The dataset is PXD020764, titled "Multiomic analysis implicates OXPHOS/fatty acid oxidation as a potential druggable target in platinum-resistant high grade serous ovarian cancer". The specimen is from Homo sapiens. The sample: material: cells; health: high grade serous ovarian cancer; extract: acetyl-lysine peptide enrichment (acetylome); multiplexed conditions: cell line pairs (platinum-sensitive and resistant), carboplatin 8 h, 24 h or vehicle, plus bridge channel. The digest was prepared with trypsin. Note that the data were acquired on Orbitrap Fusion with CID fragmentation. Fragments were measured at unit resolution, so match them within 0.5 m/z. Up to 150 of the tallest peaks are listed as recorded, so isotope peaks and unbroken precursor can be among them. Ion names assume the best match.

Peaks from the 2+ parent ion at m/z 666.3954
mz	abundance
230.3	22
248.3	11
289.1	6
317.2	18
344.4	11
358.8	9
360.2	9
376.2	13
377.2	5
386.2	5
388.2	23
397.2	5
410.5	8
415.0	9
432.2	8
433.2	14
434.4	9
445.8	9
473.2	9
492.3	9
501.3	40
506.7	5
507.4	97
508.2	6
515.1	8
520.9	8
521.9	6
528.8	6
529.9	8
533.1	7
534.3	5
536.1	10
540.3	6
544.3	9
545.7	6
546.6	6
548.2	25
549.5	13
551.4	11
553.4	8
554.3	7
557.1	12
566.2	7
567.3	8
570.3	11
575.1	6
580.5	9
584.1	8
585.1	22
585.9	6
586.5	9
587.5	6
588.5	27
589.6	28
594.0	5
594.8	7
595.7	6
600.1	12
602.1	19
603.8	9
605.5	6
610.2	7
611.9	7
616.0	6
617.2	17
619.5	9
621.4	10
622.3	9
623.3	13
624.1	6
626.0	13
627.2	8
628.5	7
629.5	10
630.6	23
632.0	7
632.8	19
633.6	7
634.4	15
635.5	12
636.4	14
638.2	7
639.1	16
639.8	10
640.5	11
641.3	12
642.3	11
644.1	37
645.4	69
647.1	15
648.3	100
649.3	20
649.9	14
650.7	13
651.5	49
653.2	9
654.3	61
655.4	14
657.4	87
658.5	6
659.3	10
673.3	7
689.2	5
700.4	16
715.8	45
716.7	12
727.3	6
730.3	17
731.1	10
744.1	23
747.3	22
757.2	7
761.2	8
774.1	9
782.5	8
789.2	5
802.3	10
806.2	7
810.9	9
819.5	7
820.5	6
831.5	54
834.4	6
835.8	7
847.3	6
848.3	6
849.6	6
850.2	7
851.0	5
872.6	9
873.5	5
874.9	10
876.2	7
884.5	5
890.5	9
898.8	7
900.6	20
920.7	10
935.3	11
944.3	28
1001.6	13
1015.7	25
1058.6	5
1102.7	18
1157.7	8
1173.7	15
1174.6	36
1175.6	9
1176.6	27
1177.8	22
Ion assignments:
m/z 432.2: y4
m/z 673.3: y6
m/z 831.5: y8
m/z 1015.7: y10
m/z 317.2: b1
m/z 388.2: b2
m/z 501.3: b3
m/z 588.5: b4
m/z 659.3: b5
m/z 730.3: b6
m/z 900.6: b7
m/z 1001.6: b8
m/z 1058.6: b9
m/z 1157.7: b10
m/z 727.3: y7-NH3
m/z 570.3: b4-H2O
m/z 641.3: b5-H2O
m/z 360.2: a2
m/z 473.2: a3
m/z 657.4: parent-H2O²⁺
Proposed peptide: (+229.16)-SAISAAK(+42.01)TGVR (confidence 99%)
Calculated monoisotopic mass: 1330.7772 Da | Mass error: -0.7 ppm | Intensity explained: 19% | Backbone bonds with an ion: 10 of 10 | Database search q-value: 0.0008 | Residues whose order the peaks leave open: none